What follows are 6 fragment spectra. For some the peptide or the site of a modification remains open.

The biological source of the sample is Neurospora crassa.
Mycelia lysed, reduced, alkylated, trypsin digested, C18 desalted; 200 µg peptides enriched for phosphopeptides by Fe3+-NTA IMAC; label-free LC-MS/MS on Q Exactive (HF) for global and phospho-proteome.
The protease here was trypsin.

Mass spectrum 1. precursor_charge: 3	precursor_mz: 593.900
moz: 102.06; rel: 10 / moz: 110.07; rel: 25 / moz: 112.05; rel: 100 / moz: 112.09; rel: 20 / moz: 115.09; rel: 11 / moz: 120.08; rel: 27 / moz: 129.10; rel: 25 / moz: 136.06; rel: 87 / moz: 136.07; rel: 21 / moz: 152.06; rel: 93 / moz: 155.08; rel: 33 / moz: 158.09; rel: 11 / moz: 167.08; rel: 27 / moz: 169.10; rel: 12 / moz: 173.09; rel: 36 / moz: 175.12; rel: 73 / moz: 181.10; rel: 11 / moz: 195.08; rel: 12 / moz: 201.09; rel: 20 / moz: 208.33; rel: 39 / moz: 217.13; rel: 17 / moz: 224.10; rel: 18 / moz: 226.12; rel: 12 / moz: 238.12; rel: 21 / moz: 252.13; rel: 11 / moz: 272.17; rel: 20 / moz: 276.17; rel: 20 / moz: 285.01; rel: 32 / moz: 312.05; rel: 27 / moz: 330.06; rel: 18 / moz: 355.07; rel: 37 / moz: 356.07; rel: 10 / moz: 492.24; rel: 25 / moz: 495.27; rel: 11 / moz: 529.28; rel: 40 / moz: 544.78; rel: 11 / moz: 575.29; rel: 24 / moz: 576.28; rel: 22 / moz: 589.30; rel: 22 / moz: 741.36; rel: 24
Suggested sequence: AEET[Phospho]PAPFTS[Phospho]PSETR [0.45]; else AEETPAPFT[Phospho]S[Phospho]PSETR [0.35]; else AEET[Phospho]PAPFT[Phospho]SPSETR [0.10]
Positional isomers that this scan does not fully resolve.
Species: Neurospora crassa
Ions assigned for the leading candidate: y1 (175.12); a2 (173.09); imm. F (120.08); y4 (492.24); y5 (589.30); imm. R-NH3 (112.09); b2 (201.09); y2 (276.17); y1-NH3 (158.09); imm. E (102.06)

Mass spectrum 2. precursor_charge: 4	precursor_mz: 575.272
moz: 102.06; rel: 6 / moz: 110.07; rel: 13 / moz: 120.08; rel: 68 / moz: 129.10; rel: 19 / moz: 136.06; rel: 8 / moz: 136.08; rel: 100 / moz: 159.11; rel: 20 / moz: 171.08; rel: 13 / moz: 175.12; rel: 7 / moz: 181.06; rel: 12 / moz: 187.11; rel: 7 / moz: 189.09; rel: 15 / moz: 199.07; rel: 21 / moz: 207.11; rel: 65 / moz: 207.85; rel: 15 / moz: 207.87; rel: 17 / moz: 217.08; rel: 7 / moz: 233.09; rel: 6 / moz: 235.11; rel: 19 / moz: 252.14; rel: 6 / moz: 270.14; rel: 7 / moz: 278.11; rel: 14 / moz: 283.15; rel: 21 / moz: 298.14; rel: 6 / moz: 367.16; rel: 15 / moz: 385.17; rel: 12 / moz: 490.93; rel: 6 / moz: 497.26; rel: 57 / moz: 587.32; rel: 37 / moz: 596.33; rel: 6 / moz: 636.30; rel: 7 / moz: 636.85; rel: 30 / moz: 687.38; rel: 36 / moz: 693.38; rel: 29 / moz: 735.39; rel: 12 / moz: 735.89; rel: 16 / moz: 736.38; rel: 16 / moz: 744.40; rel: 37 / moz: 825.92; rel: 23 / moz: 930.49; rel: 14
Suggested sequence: ESVSFYNTVSRPAS[Phospho]PVGGHRA [0.95]
Explained intensity: 77%; Species: Neurospora crassa
Ions assigned: imm. Y (136.08); imm. F (120.08); internal SF-CO (207.11); y5 (497.26); y15-H3PO4^2 (744.40); y12-H3PO4^2 (587.32); y14-H3PO4^2 (687.38); y13-H3PO4^2 (636.85); y7 (693.38); y16-H3PO4^2 (825.92); b2-H2O (199.07); internal SV-CO (159.11); internal SF (235.11); a2 (189.09); internal YN (278.11); y10-H3PO4 (930.49); imm. H (110.07); b4-H2O (385.17); y12^2 (636.30); internal SV (187.11); b2 (217.08); a1 (102.06); y6 (596.33); b3-H2O (298.14)

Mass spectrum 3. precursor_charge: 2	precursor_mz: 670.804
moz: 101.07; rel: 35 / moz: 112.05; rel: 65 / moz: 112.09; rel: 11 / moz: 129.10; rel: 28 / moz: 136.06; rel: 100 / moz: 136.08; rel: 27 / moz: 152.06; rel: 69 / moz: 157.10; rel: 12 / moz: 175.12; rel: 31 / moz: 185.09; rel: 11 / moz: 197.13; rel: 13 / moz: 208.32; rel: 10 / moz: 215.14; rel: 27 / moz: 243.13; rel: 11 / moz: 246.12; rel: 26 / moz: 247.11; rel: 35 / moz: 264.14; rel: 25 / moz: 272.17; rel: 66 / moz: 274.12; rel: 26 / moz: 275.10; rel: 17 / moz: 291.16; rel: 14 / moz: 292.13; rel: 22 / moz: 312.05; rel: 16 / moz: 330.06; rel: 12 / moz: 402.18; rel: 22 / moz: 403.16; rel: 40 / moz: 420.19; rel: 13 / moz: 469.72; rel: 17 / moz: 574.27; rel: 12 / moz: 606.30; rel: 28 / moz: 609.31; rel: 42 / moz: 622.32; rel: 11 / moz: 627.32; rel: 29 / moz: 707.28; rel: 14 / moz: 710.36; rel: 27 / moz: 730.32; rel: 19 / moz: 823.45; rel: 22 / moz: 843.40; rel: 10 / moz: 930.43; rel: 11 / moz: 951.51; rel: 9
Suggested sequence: QYQITPGNS[Phospho]PR [0.90]; else QYQIT[Phospho]PGNSPR [0.10]
Positional isomers that this scan does not fully resolve.
Explained intensity: 47%; Species: Neurospora crassa
Ions assigned for the leading candidate: y2 (272.17); y6-H3PO4 (609.31); b3-NH3 (403.16); a1 (101.07); y1 (175.12); y7-H3PO4 (710.36); imm. Y (136.08); internal IT (215.14); b2-H2O (274.12); a2 (264.14); b3-H2O (402.18); b2 (292.13); y8-H3PO4 (823.45); b2-NH3 (275.10); y6 (707.28); b3 (420.19); internal IT-H2O (197.13); imm. R-NH3 (112.09); y9-H3PO4 (951.51)

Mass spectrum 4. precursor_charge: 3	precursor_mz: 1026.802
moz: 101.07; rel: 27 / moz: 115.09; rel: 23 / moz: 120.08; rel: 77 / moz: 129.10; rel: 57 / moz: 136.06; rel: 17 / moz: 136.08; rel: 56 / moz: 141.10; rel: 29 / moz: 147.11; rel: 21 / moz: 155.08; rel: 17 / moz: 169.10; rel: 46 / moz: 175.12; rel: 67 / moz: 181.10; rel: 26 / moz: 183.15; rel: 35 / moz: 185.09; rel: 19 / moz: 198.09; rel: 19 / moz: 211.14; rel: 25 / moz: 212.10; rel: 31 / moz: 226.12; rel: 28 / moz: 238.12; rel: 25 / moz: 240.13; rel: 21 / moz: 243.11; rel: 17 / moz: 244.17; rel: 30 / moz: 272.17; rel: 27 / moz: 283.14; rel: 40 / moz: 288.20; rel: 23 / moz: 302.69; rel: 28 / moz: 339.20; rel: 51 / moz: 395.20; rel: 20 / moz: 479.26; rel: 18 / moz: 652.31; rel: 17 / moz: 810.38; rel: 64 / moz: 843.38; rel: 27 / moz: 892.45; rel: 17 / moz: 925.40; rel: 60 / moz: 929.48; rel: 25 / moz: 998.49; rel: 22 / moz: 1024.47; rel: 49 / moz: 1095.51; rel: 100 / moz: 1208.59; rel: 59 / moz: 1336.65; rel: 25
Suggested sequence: QNSTATKEPS[Phospho]VAGT[Phospho]PLQIAVDSAQEYGR [0.45]; else QNS[Phospho]TATKEPSVAGT[Phospho]PLQIAVDSAQEYGR [0.15]; else QNST[Phospho]ATKEPSVAGT[Phospho]PLQIAVDSAQEYGR [0.05]; else QNS[Phospho]TATKEPS[Phospho]VAGTPLQIAVDSAQEYGR [0.05]
Positional isomers that this scan does not fully resolve.
Ions assigned for the leading candidate: y10 (1095.51); y1 (175.12); y7 (810.38); y8 (925.40); y11 (1208.59); imm. Y (136.08); internal PLQ (339.20); y9 (1024.47); internal PL-CO (183.15); a1 (101.07); b8-NH3 (843.38); internal PL (211.14); y12 (1336.65); y3 (395.20); y5 (652.31); b2 (243.11)

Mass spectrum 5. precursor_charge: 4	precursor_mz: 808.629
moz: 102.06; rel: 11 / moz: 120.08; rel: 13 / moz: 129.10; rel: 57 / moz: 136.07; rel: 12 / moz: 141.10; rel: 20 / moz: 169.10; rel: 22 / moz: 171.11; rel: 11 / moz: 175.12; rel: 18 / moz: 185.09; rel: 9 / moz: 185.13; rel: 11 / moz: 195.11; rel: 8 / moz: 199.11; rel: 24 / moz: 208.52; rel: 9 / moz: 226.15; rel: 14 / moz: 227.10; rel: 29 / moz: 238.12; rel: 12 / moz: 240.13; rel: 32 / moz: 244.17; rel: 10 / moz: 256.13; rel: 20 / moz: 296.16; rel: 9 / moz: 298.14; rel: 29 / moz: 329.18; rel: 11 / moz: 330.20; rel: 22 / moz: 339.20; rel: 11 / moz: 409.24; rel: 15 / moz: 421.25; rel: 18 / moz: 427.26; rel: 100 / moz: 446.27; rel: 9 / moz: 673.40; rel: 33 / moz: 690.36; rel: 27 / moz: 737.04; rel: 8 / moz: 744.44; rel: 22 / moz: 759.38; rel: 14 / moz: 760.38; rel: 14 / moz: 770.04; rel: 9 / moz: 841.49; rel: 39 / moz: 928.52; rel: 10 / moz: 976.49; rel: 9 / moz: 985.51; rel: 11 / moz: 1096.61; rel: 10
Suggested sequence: GLELHAT[Phospho]GGSASQEQYEPEAPASPAGGISALR [0.25]; else GLELHATGGSASQEQY[Phospho]EPEAPASPAGGISALR [0.20]; else GLELHATGGS[Phospho]ASQEQYEPEAPASPAGGISALR [0.20]; else GLELHATGGSAS[Phospho]QEQYEPEAPASPAGGISALR [0.20]
Positional isomers that this scan does not fully resolve.
Species: Neurospora crassa
Ions assigned for the leading candidate: y9 (841.49); y7 (673.40); internal APA (240.13); internal PEA (298.14); y8 (744.44); internal PAS (256.13); y1 (175.12); y9^2 (421.25); internal PAS-H2O (238.12); imm. Y (136.07); b2 (171.11); imm. E (102.06); internal GISA (329.18); y10 (928.52); y12 (1096.61); y4 (446.27); b11-H3PO4 (976.49)

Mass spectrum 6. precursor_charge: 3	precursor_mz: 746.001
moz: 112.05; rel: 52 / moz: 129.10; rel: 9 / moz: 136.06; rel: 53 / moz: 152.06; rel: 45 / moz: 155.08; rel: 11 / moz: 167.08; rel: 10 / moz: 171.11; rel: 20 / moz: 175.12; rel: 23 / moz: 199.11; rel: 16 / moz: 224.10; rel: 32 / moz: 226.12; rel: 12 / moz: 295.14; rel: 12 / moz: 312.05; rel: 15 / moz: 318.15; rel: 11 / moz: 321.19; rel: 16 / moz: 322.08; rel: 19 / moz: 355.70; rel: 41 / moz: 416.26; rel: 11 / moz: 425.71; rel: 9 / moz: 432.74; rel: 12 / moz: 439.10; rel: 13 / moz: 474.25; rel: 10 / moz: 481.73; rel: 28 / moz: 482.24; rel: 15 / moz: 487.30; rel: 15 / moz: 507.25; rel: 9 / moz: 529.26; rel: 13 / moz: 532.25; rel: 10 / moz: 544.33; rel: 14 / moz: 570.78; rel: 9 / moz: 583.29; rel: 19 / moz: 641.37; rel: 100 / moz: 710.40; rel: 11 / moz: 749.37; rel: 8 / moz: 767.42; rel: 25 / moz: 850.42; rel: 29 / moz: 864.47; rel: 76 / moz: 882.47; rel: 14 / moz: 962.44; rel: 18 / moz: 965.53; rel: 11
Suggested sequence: TPNNRPTS[Phospho]PQTPGS[Phospho]PGALQR [0.80]; else TPNNRPT[Phospho]SPQTPGS[Phospho]PGALQR [0.20]
Positional isomers that this scan does not fully resolve.
Species: Neurospora crassa
Ions assigned for the leading candidate: y6 (641.37); y9-H3PO4 (864.47); y7-H3PO4^2 (355.70); b8-H3PO4 (850.42); y9^2 (481.73); y8-H3PO4 (767.42); y1 (175.12); a2 (171.11); internal PGS[Phospho] (322.08); b5 (583.29); y9 (962.44); b2 (199.11); y6^2 (321.19); y4 (487.30); b3-H2O (295.14); y9-H3PO4^2 (432.74); internal PQ (226.12); internal PG (155.08); y10-H3PO4 (965.53); y7-H3PO4 (710.40); y3 (416.26); y10^2 (532.25); b8-H3PO4^2 (425.71)